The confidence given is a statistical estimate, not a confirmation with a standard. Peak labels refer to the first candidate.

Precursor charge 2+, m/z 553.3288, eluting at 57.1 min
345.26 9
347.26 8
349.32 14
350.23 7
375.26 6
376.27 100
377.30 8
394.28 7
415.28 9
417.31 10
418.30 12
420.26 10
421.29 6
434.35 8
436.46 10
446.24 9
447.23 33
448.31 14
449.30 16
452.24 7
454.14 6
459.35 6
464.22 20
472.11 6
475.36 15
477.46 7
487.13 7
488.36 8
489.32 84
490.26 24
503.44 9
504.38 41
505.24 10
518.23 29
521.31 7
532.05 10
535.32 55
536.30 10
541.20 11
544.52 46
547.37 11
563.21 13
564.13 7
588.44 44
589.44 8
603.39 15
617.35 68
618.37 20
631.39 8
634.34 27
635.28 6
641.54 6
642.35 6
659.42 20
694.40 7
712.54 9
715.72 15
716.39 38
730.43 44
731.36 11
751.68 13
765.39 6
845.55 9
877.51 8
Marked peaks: 376.27 is y1 +K[TMT6plex] | 489.32 is y2 +I | 588.44 is y3 +V | 659.42 is y4 +A | 845.55 is y6 +DA | 447.23 is b4 | 518.23 is b5 +A | 617.35 is b6 +V | 642.35 is y4-17 | 730.43 is y5 or b7 | 544.52 is prec-18(2+) | 377.30 is y1 13C | 490.26 is y2 13C | 589.44 is y3 13C | 618.37 is b6 13C
Peptide candidates:
- M[Oxidation]LDAAVIK[TMT6plex] (very strong)
Formula: C46[13C]4H89N10[15N]O14S
Monoisotopic mass: 1104.6416 Da
Cleavages seen: 5 of 7
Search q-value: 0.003
Organism: Homo sapiens
Neutral mass: 1104.643 Da
Order not shown by the fragments: M1-L2, D3-A4

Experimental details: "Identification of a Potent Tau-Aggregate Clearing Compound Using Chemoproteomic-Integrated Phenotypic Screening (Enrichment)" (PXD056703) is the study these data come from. Species sampled: Homo sapiens. Sample conditions: strain: SH-SY5Y; material: cell lysate; extract: streptavidin enrichment of probe-labelled proteins. For digestion, trypsin was used. These are CID spectra acquired on Orbitrap Fusion Lumos. Fragment tolerance: 0.5 m/z.